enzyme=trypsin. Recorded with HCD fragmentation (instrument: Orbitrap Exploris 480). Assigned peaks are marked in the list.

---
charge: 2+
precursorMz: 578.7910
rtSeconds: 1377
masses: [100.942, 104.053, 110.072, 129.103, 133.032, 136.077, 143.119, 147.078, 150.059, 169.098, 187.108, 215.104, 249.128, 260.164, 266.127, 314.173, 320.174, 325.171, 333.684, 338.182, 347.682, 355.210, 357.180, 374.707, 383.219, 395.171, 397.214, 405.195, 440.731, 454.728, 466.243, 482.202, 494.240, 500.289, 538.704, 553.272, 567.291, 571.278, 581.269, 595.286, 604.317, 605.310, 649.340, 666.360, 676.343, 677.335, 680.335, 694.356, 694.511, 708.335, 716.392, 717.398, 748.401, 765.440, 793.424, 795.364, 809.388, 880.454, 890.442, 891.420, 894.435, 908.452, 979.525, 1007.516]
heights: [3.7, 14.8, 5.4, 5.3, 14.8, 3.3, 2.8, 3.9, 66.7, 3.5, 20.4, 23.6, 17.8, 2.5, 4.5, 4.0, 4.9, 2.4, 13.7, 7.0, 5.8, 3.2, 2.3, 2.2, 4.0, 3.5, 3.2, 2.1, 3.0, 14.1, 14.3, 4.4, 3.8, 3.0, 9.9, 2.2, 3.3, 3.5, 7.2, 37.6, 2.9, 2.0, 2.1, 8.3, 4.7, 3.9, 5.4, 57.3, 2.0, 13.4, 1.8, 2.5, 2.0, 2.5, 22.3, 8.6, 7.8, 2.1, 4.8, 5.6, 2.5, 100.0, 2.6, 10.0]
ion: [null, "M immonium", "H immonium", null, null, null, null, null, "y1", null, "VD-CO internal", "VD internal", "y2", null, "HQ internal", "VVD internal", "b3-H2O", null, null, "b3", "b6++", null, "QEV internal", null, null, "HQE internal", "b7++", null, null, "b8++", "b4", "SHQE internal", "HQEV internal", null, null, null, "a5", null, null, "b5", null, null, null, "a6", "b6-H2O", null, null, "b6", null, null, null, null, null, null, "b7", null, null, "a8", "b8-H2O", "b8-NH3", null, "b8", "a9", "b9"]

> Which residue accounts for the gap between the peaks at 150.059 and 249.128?
Taking the difference yields 99.069, in agreement with valine (V), residue mass 99.068.

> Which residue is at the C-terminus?
Methionine (M).

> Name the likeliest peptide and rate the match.
LSHQEVVDVM
Posterior probability: 99%
Alternatives: none found

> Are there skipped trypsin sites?
None present.

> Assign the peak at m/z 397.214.
m/z 397.214 is labelled b7++, which refers to the first 7 residues (LSHQEVV), charge 2+.

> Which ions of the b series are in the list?
b3, b4, b5, b6, b7, b8 and b9.

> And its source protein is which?
Probable 6-oxopurine nucleoside phosphorylase (mtnP, A0A6N7IQ55, Desulfofundulus thermobenzoicus), residues 215 to 224; it is shared, with other genes numbering 1.